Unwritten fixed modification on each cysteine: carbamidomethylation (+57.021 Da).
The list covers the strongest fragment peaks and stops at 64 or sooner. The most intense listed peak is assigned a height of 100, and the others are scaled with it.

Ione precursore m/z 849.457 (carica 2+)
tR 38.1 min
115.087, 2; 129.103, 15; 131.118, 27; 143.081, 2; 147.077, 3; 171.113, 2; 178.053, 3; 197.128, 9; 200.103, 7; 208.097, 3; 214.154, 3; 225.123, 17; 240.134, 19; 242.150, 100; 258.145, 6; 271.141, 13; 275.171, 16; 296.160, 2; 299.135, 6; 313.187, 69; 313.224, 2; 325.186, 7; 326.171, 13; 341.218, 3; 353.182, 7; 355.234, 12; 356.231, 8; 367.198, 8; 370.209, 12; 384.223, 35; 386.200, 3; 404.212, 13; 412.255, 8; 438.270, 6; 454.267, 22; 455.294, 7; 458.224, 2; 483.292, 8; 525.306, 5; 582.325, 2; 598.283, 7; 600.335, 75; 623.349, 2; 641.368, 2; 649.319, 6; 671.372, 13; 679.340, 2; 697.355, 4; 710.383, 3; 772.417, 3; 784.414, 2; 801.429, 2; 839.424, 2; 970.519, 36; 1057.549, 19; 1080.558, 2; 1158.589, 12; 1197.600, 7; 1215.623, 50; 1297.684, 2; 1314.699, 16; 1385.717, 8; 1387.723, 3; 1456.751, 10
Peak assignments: 242.150 (b2), 600.335 (y5), 313.187 (b3), 1215.623 (y12), 970.519 (y9), 384.223 (b4), 454.267 (int PVEK), 1057.549 (y10), 225.123 (b2-17), 1314.699 (y13), 275.171 (y2), 671.372 (y6), 271.141 (int QAA), 404.212 (y3), 326.171 (int PVE), 370.209 (int QAAV), 1158.589 (y11), 1456.751 (y15), 197.128 (int PV), 483.292 (b5), 356.231 (a4), 367.198 (b4-17), 1385.717 (y14), 200.103 (int QA), 1197.600 (y12-18), 455.294 (a5), 258.145 (y2-17), 147.077 (y1), 710.383 (b8-18), 772.417 (y7), 214.154 (a2), 386.200 (y3-18), 641.368 (b7), 296.160 (b3-17), 143.081 (int AA), 171.113 (int AV), 582.325 (y5-18), 623.349 (b7-18), 1080.558 (b12-18), 115.087 (int AA-28)
Proposed peptides:
- LQAAVGTSPTTAPVEKQ: 0.99
Mods: none | Monoisotopic mass: 1696.8996 Da | Share of listed intensity explained: 80% | Protein match: Apolipoprotein E (NOP53, A0ABI7Y5R7) | Position in protein: 503-519 | Order not shown by the fragments: L1-Q2, P9-T10, P13-V14

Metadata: The sample derives from Felis catus. Experimental condition: strain: domestic short hair; material: kidney; health: AA amyloidosis with renal failure; setting: animal shelter. Protein digestion was performed with trypsin. The spectra come from Q Exactive, and fragmentation was by HCD.